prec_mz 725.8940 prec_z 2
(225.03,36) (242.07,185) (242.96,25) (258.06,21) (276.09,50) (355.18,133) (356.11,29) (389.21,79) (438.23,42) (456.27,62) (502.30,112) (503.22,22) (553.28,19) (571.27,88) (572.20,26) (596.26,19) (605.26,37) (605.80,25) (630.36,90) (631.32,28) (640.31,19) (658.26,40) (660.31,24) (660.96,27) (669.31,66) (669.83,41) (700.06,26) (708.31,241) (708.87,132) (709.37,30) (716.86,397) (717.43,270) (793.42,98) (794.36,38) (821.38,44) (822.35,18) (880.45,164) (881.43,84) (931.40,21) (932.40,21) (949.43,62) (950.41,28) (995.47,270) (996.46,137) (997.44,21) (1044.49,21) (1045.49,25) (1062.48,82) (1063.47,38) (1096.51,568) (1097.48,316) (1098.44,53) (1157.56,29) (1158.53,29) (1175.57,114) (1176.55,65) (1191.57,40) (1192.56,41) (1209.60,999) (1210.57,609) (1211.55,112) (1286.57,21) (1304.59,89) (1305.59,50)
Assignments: y4 503.22, y8 949.43, y9 1096.51, y10 1209.60, y10++ 605.26, y11++ 669.31, b2 242.07, b3 355.18, b4 502.30, b11 1304.59, y8-NH3 932.40, y10-NH3 1192.56, b2-NH3 225.03, b11-H2O 1286.57, p-H2O++ 716.86, b3 iso1 356.11, y8 iso1 950.41, y9 iso1 1097.48, y10 iso1 1210.57, b11 iso1 1305.59
Leading candidate: LKIFAM(ox)PMQDIK
Probability correct: 60%
Other possibilities: LKIFAMPM(ox)QDIK (prob. 35%)
From protein: Melanoma antigen preferentially expressed in tumors (PRAME, P78395); Protein positions: 213-224; Species: Homo sapiens; Neutral mass: 1449.773 Da

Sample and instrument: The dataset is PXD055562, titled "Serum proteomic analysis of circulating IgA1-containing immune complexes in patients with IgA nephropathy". Sample source (organism): Homo sapiens. Sample details: material: blood serum; extract: monomeric IgA1 fraction. Proteolysis: trypsin. Source instrument: LTQ Orbitrap Velos. Fragment tolerance: 0.5 m/z.